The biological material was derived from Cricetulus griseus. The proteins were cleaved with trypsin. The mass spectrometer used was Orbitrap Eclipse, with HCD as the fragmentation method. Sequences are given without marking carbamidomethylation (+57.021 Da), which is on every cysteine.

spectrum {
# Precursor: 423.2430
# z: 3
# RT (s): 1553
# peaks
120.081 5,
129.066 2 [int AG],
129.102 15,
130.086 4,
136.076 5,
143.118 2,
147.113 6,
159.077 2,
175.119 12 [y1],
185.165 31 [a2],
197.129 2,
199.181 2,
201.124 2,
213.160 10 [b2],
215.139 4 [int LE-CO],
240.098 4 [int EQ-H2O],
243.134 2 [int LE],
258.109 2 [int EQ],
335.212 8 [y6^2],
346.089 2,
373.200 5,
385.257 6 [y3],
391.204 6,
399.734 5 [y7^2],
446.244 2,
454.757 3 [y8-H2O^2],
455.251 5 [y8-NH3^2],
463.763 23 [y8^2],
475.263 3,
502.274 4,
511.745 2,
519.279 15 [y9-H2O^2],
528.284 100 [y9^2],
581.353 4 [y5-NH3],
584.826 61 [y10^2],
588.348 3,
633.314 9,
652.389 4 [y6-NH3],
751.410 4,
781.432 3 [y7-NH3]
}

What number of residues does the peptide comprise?
Length: 11 residues.

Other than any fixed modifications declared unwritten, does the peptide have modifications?
No modification to report.

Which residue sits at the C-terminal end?
Arginine (R).

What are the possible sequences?
VLEQEAGRPLR - 99%

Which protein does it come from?
Phosphatidylinositol glycan anchor biosynthesis, class Q (Pigq, A0A8C2MQB2), residues 546 to 556.

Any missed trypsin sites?
Zero missed sites.

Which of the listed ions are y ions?
y1, y3, y6, y7, y8, y9 and y10.